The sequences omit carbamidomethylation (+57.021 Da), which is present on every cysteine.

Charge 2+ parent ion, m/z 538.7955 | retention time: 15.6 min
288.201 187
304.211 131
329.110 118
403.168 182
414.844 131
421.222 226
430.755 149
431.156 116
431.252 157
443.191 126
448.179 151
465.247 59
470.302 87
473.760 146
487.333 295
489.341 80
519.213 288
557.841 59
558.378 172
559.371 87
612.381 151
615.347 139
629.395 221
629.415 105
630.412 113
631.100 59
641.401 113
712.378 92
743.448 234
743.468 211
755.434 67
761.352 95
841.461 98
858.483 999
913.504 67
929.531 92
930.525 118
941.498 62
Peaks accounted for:
487.333,y(4)
558.378,y(5)
629.415,y(6)
743.448,y(7)
858.483,y(8)
929.531,y(9)
448.179,b(4)
519.213,b(5)
470.302,y(4)-NH3
612.381,y(6)-NH3
841.461,y(8)-NH3
421.222,y(8)-NH3 2+
431.156,b(4)-NH3
Match: FADNAAAIRK, confident
Mods: none | Elemental formula: C47H77N15O14 | Monoisotopic mass: 1075.5774 Da | Precursor error: -0.9 ppm | Bond coverage: 6 of 9 | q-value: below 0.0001 | Neutral mass: 1075.576 Da | Order not shown by the fragments: A7-K10

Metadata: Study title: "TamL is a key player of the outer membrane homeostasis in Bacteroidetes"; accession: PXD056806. The sample is from Flavobacterium johnsoniae. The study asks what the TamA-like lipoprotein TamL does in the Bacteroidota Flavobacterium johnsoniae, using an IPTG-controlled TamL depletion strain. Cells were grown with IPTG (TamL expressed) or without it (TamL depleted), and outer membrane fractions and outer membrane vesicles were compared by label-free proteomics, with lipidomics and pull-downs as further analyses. Sample details: medium: CYE medium. The sample was digested using trypsin. Instrument of acquisition: timsTOF Pro.